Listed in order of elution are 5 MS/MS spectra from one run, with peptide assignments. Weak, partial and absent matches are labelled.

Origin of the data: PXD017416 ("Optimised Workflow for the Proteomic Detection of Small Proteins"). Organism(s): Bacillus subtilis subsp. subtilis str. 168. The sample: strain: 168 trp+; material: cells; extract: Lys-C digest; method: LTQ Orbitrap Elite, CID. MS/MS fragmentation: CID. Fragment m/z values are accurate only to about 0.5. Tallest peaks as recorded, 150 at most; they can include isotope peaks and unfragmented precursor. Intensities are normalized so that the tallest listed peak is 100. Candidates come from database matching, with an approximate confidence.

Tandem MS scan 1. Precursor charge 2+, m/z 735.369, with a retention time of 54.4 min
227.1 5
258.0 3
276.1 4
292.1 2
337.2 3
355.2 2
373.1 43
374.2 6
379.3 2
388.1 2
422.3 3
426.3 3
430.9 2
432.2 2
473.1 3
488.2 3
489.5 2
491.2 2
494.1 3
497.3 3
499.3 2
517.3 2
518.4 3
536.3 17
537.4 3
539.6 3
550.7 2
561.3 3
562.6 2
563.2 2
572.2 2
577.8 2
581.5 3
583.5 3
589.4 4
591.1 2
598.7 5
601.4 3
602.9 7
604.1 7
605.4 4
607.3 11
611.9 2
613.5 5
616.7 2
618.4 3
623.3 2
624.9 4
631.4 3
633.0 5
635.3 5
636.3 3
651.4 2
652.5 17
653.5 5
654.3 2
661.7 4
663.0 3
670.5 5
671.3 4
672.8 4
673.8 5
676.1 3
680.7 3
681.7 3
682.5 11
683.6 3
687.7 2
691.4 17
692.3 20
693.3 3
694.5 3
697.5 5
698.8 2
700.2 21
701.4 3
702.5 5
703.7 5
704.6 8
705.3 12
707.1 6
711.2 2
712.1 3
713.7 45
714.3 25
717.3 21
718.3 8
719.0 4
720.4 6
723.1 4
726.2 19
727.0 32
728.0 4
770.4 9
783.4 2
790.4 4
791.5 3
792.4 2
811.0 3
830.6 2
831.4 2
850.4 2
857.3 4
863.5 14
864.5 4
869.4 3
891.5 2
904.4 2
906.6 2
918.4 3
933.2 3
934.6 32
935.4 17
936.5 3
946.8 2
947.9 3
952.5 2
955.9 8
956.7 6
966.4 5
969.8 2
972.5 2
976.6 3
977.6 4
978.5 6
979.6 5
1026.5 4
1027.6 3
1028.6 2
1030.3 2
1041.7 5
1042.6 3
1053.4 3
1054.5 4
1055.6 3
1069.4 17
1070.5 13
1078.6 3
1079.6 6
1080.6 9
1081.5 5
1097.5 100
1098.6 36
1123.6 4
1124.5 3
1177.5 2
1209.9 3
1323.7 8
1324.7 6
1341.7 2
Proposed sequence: [Carbamyl]-SIRNSVYAYPEK (likely, 80%)
Peaks accounted for: 276.1 [y2] | 355.2 [y3-H2O] | 373.1 [y3] | 374.2 [y3 isotope] | 497.3 [b4-NH3] | 536.3 [y4] | 537.4 [y4 isotope] | 601.4 [b5] | 607.3 [y5] | 700.2 [b6] | 701.4 [b6 isotope] | 726.2 [prec-H2O^2] | 770.4 [y6] | 863.5 [b7] | 864.5 [b7 isotope] | 934.6 [b8] | 935.4 [b8 isotope] | 1053.4 [y9-NH3] | 1069.4 [a9] | 1070.5 [y9] | 1080.6 [b9-NH3] | 1081.5 [b9-NH3 isotope] | 1097.5 [b9] | 1098.6 [b9 isotope] | 1323.7 [b11] | 1324.7 [b11 isotope]

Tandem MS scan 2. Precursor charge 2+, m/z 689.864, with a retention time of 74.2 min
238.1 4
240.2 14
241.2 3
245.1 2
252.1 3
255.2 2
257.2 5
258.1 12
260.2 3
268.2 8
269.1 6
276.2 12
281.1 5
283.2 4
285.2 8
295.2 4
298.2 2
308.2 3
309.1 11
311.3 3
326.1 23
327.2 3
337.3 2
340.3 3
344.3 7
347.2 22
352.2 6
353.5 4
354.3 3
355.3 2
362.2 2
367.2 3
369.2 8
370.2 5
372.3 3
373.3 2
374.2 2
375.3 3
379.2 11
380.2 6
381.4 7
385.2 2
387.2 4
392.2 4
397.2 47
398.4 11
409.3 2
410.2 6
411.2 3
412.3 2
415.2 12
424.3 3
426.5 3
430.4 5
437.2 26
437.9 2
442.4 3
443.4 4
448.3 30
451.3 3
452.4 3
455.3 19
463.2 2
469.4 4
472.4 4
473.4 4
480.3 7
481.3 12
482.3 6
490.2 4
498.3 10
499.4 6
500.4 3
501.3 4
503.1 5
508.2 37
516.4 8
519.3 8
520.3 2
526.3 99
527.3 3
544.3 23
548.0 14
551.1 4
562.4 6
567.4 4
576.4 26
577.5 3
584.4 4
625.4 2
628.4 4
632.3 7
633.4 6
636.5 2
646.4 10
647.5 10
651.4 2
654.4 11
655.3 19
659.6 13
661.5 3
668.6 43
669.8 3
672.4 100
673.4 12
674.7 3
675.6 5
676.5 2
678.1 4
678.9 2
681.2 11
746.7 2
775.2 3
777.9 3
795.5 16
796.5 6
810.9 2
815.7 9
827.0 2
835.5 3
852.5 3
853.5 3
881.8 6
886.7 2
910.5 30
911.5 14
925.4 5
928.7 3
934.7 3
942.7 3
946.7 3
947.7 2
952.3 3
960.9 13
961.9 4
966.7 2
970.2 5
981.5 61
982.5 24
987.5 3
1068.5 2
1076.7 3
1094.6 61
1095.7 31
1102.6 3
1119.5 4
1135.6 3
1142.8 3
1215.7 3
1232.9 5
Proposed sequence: K[Carbamyl]IIADYEQDLK (likely, 70%); alternatively [Carbamyl]-KIIADYEQDLK (long shot, 10%)
Positional isomers that this scan does not fully resolve.
Peaks accounted for, assuming the first: 260.2 [y2] | 268.2 [b2-NH3] | 285.2 [b2] | 375.3 [y3] | 381.4 [b3-NH3] | 451.3 [b4-H2O] | 452.4 [b4-NH3] | 469.4 [b4] | 548.0 [y9^2] | 567.4 [b5-NH3] | 584.4 [b5] | 632.3 [y5] | 681.2 [prec-H2O^2] | 795.5 [y6] | 796.5 [y6 isotope] | 910.5 [y7] | 911.5 [y7 isotope] | 981.5 [y8] | 982.5 [y8 isotope] | 987.5 [b8-NH3] | 1094.6 [y9] | 1095.7 [y9 isotope] | 1102.6 [b9-NH3] | 1119.5 [b9] | 1215.7 [b10-NH3]

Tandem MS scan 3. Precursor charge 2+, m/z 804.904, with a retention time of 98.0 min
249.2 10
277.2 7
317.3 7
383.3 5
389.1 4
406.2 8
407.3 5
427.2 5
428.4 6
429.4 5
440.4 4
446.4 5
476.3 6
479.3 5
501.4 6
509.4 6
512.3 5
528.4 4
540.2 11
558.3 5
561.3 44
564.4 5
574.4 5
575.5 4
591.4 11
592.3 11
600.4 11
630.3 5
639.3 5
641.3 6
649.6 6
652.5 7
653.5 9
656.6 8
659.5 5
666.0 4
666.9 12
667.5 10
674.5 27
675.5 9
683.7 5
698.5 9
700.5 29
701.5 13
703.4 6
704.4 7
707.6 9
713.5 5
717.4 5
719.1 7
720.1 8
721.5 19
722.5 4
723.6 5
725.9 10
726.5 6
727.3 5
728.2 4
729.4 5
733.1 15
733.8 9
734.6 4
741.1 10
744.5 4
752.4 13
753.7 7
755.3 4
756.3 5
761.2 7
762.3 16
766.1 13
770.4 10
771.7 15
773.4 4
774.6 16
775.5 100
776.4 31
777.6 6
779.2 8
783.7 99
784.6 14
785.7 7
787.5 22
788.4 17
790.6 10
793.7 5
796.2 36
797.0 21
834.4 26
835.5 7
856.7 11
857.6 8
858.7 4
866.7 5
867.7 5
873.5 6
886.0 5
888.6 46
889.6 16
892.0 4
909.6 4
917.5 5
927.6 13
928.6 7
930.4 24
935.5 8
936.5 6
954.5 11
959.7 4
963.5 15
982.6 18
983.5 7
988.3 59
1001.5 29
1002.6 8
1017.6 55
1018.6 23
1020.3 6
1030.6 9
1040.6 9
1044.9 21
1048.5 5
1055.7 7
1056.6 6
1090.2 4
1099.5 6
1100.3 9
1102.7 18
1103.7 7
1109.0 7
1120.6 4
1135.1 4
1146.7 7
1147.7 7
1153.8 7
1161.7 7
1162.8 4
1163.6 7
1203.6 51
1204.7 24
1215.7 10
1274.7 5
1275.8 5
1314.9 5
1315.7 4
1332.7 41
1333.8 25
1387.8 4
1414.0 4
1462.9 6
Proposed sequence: YLEGEEITIDE[Carbamidomethyl]LK (toss-up, 60%); alternatively YLEGEEITID[Carbamidomethyl]ELK (long shot, 10%)
Positional isomers that this scan does not fully resolve.
Peaks accounted for, assuming the first: 249.2 [a2] | 277.2 [b2] | 406.2 [b3] | 428.4 [y3-H2O] | 446.4 [y3] | 561.3 [y4] | 592.3 [b5] | 666.9 [y11^2] | 674.5 [y5] | 675.5 [y5 isotope] | 703.4 [b6-H2O] | 721.5 [b6] | 722.5 [b6 isotope] | 775.5 [y6] | 776.4 [y6 isotope] | 796.2 [prec-H2O^2] | 834.4 [b7] | 835.5 [b7 isotope] | 888.6 [y7] | 889.6 [y7 isotope] | 917.5 [b8-H2O] | 935.5 [b8] | 936.5 [b8 isotope] | 1017.6 [y8] | 1018.6 [y8 isotope] | 1030.6 [b9-H2O] | 1048.5 [b9] | 1146.7 [y9] | 1163.6 [b10] | 1203.6 [y10] | 1204.7 [y10 isotope] | 1332.7 [y11] | 1333.8 [y11 isotope]

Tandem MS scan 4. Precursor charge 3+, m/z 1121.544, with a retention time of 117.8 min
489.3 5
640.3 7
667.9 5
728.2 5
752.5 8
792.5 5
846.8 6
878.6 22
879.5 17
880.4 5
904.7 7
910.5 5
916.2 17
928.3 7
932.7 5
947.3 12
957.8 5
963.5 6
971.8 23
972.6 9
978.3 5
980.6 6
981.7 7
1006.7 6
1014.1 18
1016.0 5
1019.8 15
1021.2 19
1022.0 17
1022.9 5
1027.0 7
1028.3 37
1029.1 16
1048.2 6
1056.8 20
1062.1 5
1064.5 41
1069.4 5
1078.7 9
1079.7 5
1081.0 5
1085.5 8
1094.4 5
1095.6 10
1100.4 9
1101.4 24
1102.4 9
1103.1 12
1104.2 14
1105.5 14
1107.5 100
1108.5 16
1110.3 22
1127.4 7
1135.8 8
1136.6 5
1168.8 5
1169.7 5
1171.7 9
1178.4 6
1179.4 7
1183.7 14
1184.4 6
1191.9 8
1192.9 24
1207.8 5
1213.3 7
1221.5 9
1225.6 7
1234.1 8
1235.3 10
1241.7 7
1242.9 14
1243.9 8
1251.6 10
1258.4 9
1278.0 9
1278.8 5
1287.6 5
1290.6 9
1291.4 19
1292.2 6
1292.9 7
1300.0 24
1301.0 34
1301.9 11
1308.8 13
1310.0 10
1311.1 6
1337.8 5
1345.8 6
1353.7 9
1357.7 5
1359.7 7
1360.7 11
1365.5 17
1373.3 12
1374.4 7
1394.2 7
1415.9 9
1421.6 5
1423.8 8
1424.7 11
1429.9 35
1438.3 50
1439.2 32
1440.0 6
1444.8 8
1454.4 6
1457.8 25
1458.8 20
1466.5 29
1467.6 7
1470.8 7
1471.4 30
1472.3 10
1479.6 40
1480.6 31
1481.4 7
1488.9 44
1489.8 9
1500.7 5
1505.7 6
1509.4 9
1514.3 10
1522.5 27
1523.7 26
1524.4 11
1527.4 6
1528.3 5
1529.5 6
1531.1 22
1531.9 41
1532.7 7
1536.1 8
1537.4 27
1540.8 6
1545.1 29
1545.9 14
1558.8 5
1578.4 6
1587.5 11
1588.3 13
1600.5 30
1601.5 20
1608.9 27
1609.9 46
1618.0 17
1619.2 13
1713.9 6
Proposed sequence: [Carbamyl]-EEAQRSGMYYVNQRWLGGTLTNFETIQK (likely, 80%)
Peaks accounted for: 489.3 [y4] | 640.3 [b5-NH3] | 878.6 [b14^2] | 971.8 [b15^2] | 980.6 [y8] | 1028.3 [b16^2] | 1056.8 [b17^2] | 1064.5 [y27^3] | 1085.5 [b18^2] | 1095.6 [b9] | 1191.9 [b20^2] | 1242.9 [b21^2] | 1251.6 [y11] | 1258.4 [b10] | 1290.6 [y12-H2O or b22-H2O^2] | 1300.0 [b22^2] | 1308.8 [y12] | 1310.0 [y12 isotope] | 1353.7 [y23^2] | 1373.3 [b23^2] | 1471.4 [b12] | 1472.3 [b12 isotope] | 1531.1 [y26^2] | 1545.1 [b26^2] | 1608.9 [b27^2]

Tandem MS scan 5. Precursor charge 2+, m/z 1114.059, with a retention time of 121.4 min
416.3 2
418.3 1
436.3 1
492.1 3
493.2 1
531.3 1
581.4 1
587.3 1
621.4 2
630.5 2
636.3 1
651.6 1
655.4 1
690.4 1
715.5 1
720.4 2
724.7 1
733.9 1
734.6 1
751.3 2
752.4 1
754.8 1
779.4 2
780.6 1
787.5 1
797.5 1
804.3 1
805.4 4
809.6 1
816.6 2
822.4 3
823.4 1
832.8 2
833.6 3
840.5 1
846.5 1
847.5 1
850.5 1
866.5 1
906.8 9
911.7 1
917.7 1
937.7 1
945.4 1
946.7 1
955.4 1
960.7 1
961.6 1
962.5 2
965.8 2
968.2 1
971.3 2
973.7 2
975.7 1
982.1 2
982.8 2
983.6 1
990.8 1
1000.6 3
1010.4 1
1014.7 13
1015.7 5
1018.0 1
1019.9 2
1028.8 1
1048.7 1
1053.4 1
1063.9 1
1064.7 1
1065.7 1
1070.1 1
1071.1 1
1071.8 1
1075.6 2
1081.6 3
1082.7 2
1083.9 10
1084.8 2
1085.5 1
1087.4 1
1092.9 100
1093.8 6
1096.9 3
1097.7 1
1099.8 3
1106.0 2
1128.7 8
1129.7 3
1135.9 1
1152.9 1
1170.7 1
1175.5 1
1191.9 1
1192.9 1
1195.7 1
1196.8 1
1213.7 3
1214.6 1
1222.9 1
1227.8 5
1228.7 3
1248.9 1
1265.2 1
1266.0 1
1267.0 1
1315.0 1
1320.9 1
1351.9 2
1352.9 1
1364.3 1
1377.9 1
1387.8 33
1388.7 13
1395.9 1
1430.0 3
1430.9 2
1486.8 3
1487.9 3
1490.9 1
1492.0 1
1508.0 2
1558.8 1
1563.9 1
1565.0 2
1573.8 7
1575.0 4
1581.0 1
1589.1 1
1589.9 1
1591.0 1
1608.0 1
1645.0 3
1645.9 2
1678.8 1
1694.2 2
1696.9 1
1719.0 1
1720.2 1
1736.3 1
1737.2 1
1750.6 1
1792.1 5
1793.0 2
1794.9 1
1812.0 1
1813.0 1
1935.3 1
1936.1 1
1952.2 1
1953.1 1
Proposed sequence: [Carbamyl]-TYKFASVC[Carbamidomethyl]VNPTWVELAAK (likely, 80%); alternatively TYK[Carbamyl]FASVC[Carbamidomethyl]VNPTWVELAAK (long shot, 5%)
Positional isomers that this scan does not fully resolve.
Peaks accounted for, assuming the first: 822.4 [b7-H2O] | 823.4 [b7-H2O isotope] | 1000.6 [b8] | 1014.7 [y9] | 1015.7 [y9 isotope] | 1081.6 [b9-H2O] | 1099.8 [b9] | 1128.7 [y10] | 1129.7 [y10 isotope] | 1213.7 [b10] | 1214.6 [b10 isotope] | 1227.8 [y11] | 1228.7 [y11 isotope] | 1387.8 [y12] | 1388.7 [y12 isotope] | 1486.8 [y13] | 1487.9 [y13 isotope] | 1573.8 [y14] | 1575.0 [y14 isotope] | 1645.0 [y15] | 1645.9 [y15 isotope] | 1792.1 [y16] | 1793.0 [y16 isotope]